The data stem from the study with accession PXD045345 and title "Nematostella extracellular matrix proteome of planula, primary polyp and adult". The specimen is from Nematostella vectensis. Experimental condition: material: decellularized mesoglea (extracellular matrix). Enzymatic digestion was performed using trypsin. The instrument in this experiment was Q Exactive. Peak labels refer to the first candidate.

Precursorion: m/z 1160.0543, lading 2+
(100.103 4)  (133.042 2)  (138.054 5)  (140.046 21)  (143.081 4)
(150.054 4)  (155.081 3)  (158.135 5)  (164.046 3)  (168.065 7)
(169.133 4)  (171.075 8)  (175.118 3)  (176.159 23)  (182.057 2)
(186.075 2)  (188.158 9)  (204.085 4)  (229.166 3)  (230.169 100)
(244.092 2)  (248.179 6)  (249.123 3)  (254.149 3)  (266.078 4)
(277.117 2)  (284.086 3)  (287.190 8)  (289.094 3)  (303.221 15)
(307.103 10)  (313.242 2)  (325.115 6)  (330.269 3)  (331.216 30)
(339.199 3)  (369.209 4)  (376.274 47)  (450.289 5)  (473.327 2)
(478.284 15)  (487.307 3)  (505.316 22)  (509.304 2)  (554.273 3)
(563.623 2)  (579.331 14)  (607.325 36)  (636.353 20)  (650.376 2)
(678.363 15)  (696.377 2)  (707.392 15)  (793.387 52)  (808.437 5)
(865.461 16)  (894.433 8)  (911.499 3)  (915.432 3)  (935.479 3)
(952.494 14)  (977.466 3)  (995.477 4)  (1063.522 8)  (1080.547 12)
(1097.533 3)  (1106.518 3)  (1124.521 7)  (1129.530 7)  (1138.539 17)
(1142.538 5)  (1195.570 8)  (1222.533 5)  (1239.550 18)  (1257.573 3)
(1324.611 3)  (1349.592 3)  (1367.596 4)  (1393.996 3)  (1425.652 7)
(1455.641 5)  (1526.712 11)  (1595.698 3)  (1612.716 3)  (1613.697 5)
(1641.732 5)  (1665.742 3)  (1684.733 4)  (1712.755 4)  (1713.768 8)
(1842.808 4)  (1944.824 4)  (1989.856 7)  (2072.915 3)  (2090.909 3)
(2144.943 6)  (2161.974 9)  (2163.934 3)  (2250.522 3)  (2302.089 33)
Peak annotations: 376.274: y1 +K[+229.1629] | 505.316: y2 +E | 636.353: y3 +M | 707.392: y4 +A | 808.437: y5 +T | 865.461: y6 +G | 952.494: y7 +S | 1080.547: y8 +Q | 1195.570: y9 +D | 1324.611: y10 +E | 1425.652: y11 +T | 1526.712: y12 +T | 1641.732: y13 +D | 1712.755: y14 +A | 331.216: b1 +[+229.1629]-T | 478.284: b2 +F | 607.325: b3 +E | 678.363: b4 +A | 793.387: b5 +D | 894.433: b6 +T | 995.477: b7 +T | 1124.521: b8 +E | 1239.550: b9 +D | 1367.596: b10 +Q | 1612.716: b13 +SGT | 487.307: y2-H2O | 1063.522: y8-NH3 | 977.466: b7-H2O | 1106.518: b8-H2O | 1349.592: b10-H2O | 1595.698: b13-NH3 | 1665.742: b14-H2O | 303.221: a1 | 450.289: a2 | 579.331: a3 | 244.092: int DQ | 249.123: int FE-CO | 277.117: int FE | 230.169: tag ion
Proposed sequence: [+229.1629]-TFEADTTEDQSGTAMEK[+229.1629]
Estimated confidence: 0.99
Theoretical neutral mass: 2318.0990 Da
Bonds covered: 16 of 16
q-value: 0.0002
Protein match: Sodium/potassium-transporting ATPase subunit alpha (NEMVEDRAFT_v1g245490, A7SII2)
Location: 432-448
Organism: Nematostella vectensis
Stretches of unproven order: none